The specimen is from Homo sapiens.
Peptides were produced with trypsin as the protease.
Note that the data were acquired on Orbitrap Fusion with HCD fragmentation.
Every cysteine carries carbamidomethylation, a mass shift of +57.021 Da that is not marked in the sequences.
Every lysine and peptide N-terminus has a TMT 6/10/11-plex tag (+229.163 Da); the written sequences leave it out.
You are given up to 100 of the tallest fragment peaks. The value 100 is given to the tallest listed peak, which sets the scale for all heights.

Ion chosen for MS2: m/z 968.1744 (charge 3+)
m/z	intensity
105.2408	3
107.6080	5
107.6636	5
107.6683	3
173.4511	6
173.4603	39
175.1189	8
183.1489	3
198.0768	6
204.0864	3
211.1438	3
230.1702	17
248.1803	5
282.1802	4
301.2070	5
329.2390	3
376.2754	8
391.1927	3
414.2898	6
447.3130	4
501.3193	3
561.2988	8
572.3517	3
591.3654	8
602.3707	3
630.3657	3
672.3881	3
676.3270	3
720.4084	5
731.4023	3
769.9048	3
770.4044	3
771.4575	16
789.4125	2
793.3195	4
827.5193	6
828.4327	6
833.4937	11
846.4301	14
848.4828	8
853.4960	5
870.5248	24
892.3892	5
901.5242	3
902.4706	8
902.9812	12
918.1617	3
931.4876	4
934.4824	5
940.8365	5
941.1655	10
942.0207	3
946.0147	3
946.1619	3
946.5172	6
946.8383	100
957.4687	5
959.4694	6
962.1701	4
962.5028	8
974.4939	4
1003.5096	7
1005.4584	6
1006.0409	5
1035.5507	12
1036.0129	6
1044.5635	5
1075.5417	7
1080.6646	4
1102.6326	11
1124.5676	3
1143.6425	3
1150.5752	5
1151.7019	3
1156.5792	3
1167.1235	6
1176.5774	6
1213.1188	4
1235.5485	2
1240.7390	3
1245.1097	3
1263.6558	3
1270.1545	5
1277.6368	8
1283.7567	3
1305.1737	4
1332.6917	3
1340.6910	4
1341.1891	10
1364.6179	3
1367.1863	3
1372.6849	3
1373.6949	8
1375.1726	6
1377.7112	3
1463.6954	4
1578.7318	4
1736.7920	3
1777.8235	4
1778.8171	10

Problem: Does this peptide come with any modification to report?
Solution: Yes. Mods: oxidation on M5.

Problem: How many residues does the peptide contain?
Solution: Residues: 20.

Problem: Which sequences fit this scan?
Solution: ALSEM(ox)DEFKNLDSDIEGSAK, very strong, 99%

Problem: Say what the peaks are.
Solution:
946.84: precursor-CH4SO+++
230.17: whole tag
1035.55: y8
833.49: y6
376.28: y1
962.50: precursor-NH3+++
591.37: y4
414.29: b2
828.43: b6-CH4SO
1176.58: b17-NH3++
720.41: y5
934.48: b12++
1006.04: y14++
301.21: b1
1150.58: y9
957.47: b7-CH4SO
931.49: y7-NH3
962.17: precursor-H2O+++
447.31: y2
1377.71: y11
602.37: a4
630.37: b4
501.32: b3
1263.66: y10
1156.58: b16++
1245.11: y18++

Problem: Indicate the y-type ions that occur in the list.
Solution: y1, y2, y4, y5, y6, y8, y9, y10, y11, y14 and y18.